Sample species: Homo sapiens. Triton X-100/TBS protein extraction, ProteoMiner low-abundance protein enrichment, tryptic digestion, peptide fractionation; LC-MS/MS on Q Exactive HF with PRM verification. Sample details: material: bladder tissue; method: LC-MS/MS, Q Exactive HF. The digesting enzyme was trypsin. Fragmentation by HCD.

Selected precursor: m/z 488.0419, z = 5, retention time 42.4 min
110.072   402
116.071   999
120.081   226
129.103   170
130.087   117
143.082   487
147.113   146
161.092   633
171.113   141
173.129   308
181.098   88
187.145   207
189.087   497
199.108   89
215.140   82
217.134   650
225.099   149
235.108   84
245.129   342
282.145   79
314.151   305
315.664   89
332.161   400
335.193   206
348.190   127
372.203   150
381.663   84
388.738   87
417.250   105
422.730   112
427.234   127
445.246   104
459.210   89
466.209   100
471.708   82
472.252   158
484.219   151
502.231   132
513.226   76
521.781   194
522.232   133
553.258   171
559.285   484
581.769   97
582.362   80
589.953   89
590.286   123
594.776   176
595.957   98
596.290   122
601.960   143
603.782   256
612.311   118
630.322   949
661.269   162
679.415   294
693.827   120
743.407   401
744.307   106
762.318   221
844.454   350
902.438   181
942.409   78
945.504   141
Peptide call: STPFSIPSHHSDTPTTLASHSTK (0.99)
Elemental formula: C105H162N30O37 | Error: +0.6 ppm | Matched intensity: 72% | Bonds covered: 11 of 22 | From protein: Mucin-1 (MUC1, P15941) | Measured neutral mass: 2435.173 Da
Fragment ions: 110.072 imm. H, 116.071 y2-NH3++, 120.081 imm. F, 129.103 y1-H2O, 130.087 y1-NH3, 147.113 y1, 161.092 a2, 171.113 internal-TP-CO, 181.098 internal-TP-H2O, 187.145 internal-TL-CO, 189.087 b2, 199.108 internal-TP, 215.140 internal-TL, 217.134 internal-PF-CO, 225.099 internal-SH, 235.108 internal-FS, 245.129 internal-PF, 314.151 internal-PFS-H2O, 315.664 y6++, 332.161 internal-PFS, 335.193 y3, 348.190 y10+++, 372.203 y7++, 422.730 y8++, 445.246 internal-PFSI, 459.210 internal-PSHH, 472.252 y4, 502.231 b5-H2O, 521.781 y10++, 559.285 y5, 601.960 y17+++, 612.311 y6-H2O, 630.322 y6, 661.269 internal-PSHHSD, 743.407 y7, 844.454 y8, 902.438 y17++, 945.504 y9